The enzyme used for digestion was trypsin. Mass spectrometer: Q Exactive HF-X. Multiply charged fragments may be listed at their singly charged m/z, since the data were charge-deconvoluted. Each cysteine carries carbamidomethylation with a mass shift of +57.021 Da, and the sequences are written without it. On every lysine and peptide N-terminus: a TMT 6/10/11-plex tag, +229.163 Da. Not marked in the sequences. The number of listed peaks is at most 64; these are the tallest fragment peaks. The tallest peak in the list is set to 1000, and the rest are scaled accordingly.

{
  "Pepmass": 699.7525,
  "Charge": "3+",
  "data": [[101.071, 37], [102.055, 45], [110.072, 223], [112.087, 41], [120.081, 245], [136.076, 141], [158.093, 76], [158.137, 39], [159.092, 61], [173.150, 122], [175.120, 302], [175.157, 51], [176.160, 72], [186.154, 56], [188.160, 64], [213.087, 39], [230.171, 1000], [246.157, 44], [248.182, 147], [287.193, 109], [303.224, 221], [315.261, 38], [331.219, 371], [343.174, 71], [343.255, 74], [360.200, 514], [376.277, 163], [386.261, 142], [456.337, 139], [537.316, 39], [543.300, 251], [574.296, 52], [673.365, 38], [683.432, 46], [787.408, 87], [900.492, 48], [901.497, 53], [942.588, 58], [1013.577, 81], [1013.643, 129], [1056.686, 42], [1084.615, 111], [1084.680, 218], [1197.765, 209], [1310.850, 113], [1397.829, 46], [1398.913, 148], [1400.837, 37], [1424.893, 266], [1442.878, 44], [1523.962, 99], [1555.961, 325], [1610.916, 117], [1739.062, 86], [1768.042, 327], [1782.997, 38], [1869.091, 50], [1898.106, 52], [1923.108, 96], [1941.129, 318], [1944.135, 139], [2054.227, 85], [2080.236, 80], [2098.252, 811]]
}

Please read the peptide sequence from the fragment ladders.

The precursor, m/z 699.7525 with charge state 3+, has neutral mass 2096.236 Da.

y-ion ladder, read starting at the C-terminus, from H2O plus a proton (19.018):
y1 175.120: +156.102 = R
y2 246.157: +71.037 = A
y3 360.200: +114.043 = N
y5 574.296: +214.096 = a gap (could be D + V, in either order)
y6 673.365: +99.069 = V
y7 787.408: +114.043 = N
y8 900.492: +113.084 = L/I
y9 1013.577: +113.085 = L/I
y10 1084.615: +71.038 = A
Step from the last y ion to MH+: 1012.63 = a gap that this step does not resolve

b series from the N-terminal end, starting value H+ (1.007):
b1 331.219: +330.212 = T with the terminal +229.16
b3 543.300: +212.081 = a gap (could be D + P, in either order)
b5 1013.643: +470.343 = a gap (could be K(+229.16) + L/I, in either order)
b6 1084.680: +71.037 = A
b7 1197.765: +113.085 = L/I
b8 1310.850: +113.085 = L/I
b9 1424.893: +114.043 = N
b10 1523.962: +99.069 = V

Together the steps give T[gap 212.081][gap 470.343]ALLNV[gap 214.096]NAR, with each open stretch written as its mass. Leu and Ile weigh the same, so both are written L.

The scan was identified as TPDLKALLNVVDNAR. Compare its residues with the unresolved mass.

Gap 212.081 -> PD (212.080)
Gap 470.343 -> LK(+229.16) (470.342)
Gap 214.096 -> VD (214.095)
The whole peptide comes to 2096.236 Da, against 2096.236 measured.

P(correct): 0.99
Fragment matches: [(112.09, "immonium R-NH3"), (158.09, "y1-NH3+"), (175.12, "y1+"), (230.17, "cleaved tag"), (246.16, "y2+"), (303.22, "a1+"), (331.22, "b1+"), (343.17, "y3-NH3+"), (360.20, "y3+"), (543.30, "b3+"), (574.30, "y5+"), (673.37, "y6+"), (683.43, "int PDLK"), (787.41, "y7+"), (900.49, "y8+"), (901.50, "y8+ 13C"), (1013.58, "y9+"), (1013.64, "b5+"), (1056.69, "a6+"), (1084.62, "y10+"), (1084.68, "b6+"), (1197.77, "b7+"), (1310.85, "b8+"), (1424.89, "b9+"), (1523.96, "b10+")]